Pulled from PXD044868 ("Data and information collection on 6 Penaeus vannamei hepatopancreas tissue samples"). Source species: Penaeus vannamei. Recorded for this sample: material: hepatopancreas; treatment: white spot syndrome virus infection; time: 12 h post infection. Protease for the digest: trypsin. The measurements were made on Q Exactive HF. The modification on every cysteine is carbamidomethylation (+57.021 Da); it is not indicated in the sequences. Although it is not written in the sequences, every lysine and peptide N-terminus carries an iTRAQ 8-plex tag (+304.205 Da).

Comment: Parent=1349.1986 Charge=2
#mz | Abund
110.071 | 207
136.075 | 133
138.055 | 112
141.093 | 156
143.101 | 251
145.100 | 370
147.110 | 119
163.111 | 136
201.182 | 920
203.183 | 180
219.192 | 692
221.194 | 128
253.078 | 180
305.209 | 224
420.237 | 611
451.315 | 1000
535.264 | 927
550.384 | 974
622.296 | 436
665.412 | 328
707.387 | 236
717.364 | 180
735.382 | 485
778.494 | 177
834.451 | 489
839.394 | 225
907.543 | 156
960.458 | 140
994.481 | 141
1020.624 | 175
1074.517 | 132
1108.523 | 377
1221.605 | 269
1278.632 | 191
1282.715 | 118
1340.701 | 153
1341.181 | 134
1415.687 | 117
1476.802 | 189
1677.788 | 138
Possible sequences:
#1 DDSIVCNIGHFDIEIDVK [99%]
Theoretical neutral mass: 2696.3941 Da
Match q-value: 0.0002
Measured neutral mass: 2696.383 Da
Order not fixed by the main ion series: F11-D12
Peaks accounted for: {"110.071": "imm(H)", "305.209": "cleaved tag", "420.237": "b1", "451.315": "y1", "535.264": "b2", "550.384": "y2", "622.296": "b3", "665.412": "y3", "707.387": "a4", "717.364": "b4-H2O", "735.382": "b4", "778.494": "y4", "834.451": "b5", "839.394": "b12^2", "907.543": "y5", "960.458": "b14^2", "994.481": "b6", "1020.624": "y6", "1074.517": "b16^2", "1108.523": "b7", "1221.605": "b8", "1278.632": "b9", "1282.715": "y8", "1340.701": "precursor-NH3^2", "1415.687": "b10", "1476.802": "y10", "1677.788": "b12"}